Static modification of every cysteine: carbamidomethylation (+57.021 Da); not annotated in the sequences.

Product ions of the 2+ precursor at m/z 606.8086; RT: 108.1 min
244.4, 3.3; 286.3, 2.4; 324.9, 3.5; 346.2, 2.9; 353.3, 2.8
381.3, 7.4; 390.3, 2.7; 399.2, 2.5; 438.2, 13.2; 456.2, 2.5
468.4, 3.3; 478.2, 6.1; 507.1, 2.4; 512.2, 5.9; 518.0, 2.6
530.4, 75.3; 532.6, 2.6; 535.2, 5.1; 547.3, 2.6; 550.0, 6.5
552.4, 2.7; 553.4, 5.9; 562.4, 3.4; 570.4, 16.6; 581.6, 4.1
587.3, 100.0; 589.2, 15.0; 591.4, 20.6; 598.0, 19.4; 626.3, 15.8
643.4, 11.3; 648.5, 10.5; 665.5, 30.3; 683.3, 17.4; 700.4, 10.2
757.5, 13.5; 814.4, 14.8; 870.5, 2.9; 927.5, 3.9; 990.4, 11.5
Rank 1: GGGGGGLNIPSGGGR - near certain
PTMs: none | Theoretical neutral mass: 1211.6007 Da | Precursor error: +1.6 ppm | Explained intensity: 50% | Bond coverage: 7 of 14 | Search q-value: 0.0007 | Source protein: Spider silk-constituting element SpiCE-NMi1 (SpiCE-NMi1, A0A8X6WI55) | Protein positions: 431-445 | Neutral mass: 1211.603 Da
What each peak is: 286.3 [b5]; 346.2 [y4]; 438.2 [b7-H2O]; 456.2 [b7]; 530.4 [y6]; 550.0 [y13++]; 552.4 [b8-H2O]; 553.4 [b8-NH3]; 570.4 [b8]; 598.0 [precursor-H2O++]; 626.3 [y7-NH3]; 643.4 [y7]; 665.5 [b9-H2O]; 683.3 [b9]; 757.5 [y8]; 870.5 [y9]; 927.5 [y10]

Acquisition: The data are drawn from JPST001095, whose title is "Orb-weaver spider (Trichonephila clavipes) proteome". The sample derives from Trichonephila clavipes. Conditions of this sample: material: dragline silk. Proteins were digested with trypsin. Instrument: LTQ Orbitrap. The fragment scans are low resolution (about ±0.5 m/z).